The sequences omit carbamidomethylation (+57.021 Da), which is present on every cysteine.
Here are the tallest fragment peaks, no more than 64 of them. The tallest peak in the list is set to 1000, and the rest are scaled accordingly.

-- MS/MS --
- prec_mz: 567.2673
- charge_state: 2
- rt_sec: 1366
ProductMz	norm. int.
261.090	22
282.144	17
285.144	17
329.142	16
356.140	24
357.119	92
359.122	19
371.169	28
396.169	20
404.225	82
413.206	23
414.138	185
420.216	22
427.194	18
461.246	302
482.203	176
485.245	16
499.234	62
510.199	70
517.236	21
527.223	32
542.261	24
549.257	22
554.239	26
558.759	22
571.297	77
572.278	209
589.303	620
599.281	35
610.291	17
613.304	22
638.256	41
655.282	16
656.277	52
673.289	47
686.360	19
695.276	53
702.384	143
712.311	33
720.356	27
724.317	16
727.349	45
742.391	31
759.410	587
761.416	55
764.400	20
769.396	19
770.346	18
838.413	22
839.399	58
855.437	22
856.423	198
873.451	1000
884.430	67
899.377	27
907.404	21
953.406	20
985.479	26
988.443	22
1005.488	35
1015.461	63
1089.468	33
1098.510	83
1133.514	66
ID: EMNGLQGWAK
Chance of being right: 0.99
Mods: none | Precursor error: -11.9 ppm | Intensity explained: 68% | Bond coverage: 6 of 9 | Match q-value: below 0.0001 | Protein match: MICOS complex subunit MIC60 (PDIGIT_LOCUS9221, A0A9W4UI49) | Position in protein: 235-244 | Organism: Periconia digitata | Order not shown by the fragments: E1-M2, W8-K10
Peaks accounted for: 261.090 b2, 357.119 b3-H2O, 404.225 y3, 414.138 b4-H2O, 461.246 y4, 485.245 int LQGW, 527.223 b5-H2O, 558.759 precursor-NH3(2+), 572.278 y5-NH3, 589.303 y5, 655.282 b6-H2O, 673.289 b6, 702.384 y6, 712.311 b7-H2O, 742.391 y7-NH3, 759.410 y7, 856.423 y8-NH3, 873.451 y8

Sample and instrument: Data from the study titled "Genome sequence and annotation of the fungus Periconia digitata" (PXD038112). The sample is from Periconia digitata. Recorded for this sample: strain: Y3 (CNCM I-4278); material: mycelium. The proteins underwent trypsin digestion. The instrument was timsTOF Pro.